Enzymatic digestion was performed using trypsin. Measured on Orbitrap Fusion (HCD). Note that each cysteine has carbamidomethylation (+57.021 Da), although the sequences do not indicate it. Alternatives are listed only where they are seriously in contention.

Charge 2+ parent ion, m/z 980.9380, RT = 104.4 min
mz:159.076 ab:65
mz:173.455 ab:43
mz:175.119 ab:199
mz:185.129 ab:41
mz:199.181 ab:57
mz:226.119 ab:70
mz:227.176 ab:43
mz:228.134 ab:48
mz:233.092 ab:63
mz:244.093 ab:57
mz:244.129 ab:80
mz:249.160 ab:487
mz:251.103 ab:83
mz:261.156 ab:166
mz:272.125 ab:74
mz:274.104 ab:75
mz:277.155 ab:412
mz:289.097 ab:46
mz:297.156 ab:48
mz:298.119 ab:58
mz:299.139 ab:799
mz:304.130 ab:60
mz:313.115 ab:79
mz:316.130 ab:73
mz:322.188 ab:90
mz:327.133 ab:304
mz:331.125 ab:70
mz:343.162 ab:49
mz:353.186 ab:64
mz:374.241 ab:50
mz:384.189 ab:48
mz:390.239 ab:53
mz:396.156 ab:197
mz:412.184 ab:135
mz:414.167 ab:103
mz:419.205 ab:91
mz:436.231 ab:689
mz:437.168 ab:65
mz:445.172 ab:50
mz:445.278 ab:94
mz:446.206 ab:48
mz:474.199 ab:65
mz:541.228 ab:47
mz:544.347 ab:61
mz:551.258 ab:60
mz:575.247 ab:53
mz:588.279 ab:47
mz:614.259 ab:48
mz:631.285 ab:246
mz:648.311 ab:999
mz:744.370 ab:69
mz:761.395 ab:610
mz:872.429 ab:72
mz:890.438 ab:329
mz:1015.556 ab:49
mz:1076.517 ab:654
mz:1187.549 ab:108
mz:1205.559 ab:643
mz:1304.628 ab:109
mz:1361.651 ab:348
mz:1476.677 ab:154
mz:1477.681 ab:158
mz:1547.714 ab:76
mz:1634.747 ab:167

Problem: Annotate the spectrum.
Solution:
175.119	y1
322.188	y2
436.231	y3
551.258	y4
648.311	y5
761.395	y6
890.438	y7
1076.517	y8
1205.559	y9
1304.628	y10
1361.651	y11
1476.677	y12
1547.714	y13
1634.747	y14
327.133	b2
414.167	b3
419.205	y3-NH3
631.285	y5-NH3
744.370	y6-NH3
872.429	y7-H2O
1187.549	y9-H2O
396.156	b3-H2O
299.139	a2
159.076	internal SA
233.092	internal YS-H2O
244.093	internal ADG
251.103	internal YS
272.125	internal DGV
274.104	internal SAD
298.119	internal EW-H2O
316.130	internal EW
331.125	internal SADG
343.162	internal ADGV
437.168	internal YSAD
445.172	internal EWE
474.199	internal PDNF
1477.681	y12 isotope

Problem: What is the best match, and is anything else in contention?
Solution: {"YYSADGVEWELPDNFR": "99%"}
Likely interfering peptide: LYIACGISGATQHVSGIMGSNYIVAINK/3 at m/z 979.84, with y2 261.156, b2 277.155, y3 374.241, b3 390.239, y4 445.278, y5 544.347